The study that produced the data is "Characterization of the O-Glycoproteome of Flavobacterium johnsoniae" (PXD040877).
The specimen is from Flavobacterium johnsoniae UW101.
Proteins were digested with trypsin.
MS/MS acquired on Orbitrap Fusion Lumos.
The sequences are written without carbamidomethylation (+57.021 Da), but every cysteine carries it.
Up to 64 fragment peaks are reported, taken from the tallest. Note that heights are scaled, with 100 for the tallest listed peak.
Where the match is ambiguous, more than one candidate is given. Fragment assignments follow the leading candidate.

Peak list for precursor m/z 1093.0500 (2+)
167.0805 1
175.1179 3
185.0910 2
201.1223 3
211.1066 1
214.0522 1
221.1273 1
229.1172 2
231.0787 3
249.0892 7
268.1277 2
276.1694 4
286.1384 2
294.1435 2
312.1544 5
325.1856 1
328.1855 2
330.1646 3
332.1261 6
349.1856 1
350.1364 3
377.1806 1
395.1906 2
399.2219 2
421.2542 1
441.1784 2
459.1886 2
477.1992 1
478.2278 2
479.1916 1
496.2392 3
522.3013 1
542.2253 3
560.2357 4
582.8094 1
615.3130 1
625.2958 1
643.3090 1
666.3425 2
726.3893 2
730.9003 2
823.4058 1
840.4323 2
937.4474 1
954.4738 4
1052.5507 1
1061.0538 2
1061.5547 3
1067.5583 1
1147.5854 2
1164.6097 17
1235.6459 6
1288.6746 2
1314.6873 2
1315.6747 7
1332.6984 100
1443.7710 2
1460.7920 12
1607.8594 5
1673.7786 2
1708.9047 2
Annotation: 175.1179 -> y1+ +R; 421.2542 -> y3+ +FV; 522.3013 -> y4+ +T; 726.3893 -> y6+ +GF; 840.4323 -> y7+ +N; 954.4738 -> y8+ +N; 1067.5583 -> y9+ +I; 1164.6097 -> y10+ +P; 582.8094 -> y10++; 1235.6459 -> y11+ +A; 1332.6984 -> y12+ +P; 1460.7920 -> y13+ +K; 730.9003 -> y13++; 1607.8594 -> y14+ +F; 1708.9047 -> y15+ +T; 229.1172 -> b2+ +EV; 330.1646 -> b3+ +T; 477.1992 -> b4+ +M(+15.99); 823.4058 -> y7-NH3+; 937.4474 -> y8-NH3+; 1147.5854 -> y10-NH3+; 1314.6873 -> y12-H2O+; 1315.6747 -> y12-NH3+; 1443.7710 -> y13-NH3+; 211.1066 -> b2-H2O+; 312.1544 -> b3-H2O+; 459.1886 -> b4-H2O+; 560.2357 -> b5-H2O+; 201.1223 -> a2+; 1061.0538 -> precursor-CH4SO++; 231.0787 -> internal-TM(+15.99)-H2O; 249.0892 -> internal-TM(+15.99); 276.1694 -> internal-FK; 325.1856 -> internal-PIN; 332.1261 -> internal-TM(+15.99)T-H2O; 350.1364 -> internal-TM(+15.99)T; 1061.5547 -> precursor-CH4SO++ isotope
Suggested sequence: EVTM(+15.99)TFKPAPINNGFTFVR
Estimated probability: 99%
Other candidates: none close
Modified residues: oxidation on M4 | Theoretical neutral mass: 2184.1038 Da | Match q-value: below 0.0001 | Source protein: Multifunctional fusion protein (fabZ, A5FFU1) | Species: Flavobacterium johnsoniae